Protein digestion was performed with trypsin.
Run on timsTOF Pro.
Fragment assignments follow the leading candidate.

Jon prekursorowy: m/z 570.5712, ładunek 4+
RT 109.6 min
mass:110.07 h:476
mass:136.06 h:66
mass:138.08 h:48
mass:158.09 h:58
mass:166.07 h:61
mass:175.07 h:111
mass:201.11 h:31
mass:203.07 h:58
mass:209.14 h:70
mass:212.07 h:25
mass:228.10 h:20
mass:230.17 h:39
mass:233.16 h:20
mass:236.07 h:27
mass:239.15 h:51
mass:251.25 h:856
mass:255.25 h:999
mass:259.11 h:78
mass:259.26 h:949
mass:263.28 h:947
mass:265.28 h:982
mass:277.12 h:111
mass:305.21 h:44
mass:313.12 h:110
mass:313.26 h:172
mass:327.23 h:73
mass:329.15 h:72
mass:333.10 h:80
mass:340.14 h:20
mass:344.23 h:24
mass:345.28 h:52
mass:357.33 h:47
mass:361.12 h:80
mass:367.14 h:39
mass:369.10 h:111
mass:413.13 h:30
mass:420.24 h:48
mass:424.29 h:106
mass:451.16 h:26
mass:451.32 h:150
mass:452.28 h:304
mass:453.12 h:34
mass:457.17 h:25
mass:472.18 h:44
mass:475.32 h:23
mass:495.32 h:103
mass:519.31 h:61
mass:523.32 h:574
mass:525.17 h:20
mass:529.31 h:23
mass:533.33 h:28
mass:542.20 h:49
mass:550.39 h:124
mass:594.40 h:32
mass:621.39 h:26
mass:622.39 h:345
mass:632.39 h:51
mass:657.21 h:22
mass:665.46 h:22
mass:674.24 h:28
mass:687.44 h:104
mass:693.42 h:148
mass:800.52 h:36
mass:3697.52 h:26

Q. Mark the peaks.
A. {"y(1) +K(tmtpro)": 451.32, "y(2) +V": 550.39, "y(3) +H": 687.44, "y(4) +I": 800.52, "b(1) +(tmtpro)-F": 452.28, "b(2) +A": 523.32, "b(3) +V": 622.39, "b(4) +A": 693.42, "a(1)": 424.29, "a(2)": 495.32, "a(3)": 594.40, "internal DQNN": 472.18, "imm H": 110.07, "whole tag": 305.21}

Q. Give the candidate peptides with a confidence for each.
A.
1) (tmtpro)-FAVALDSDQNNIHVK(tmtpro) [99%]

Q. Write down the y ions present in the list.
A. y1, y2, y3 and y4.

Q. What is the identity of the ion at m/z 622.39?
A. Peak at m/z 622.39, assigned b(3): the first 3 residues (FAV), charge 1+.

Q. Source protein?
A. Transcription elongation factor SPT5 (Supt5h, A0A9J7GLD6), residues 583 to 597; the same sequence is also encoded elsewhere (other genes: 2).

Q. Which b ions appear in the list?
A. b1, b2, b3 and b4.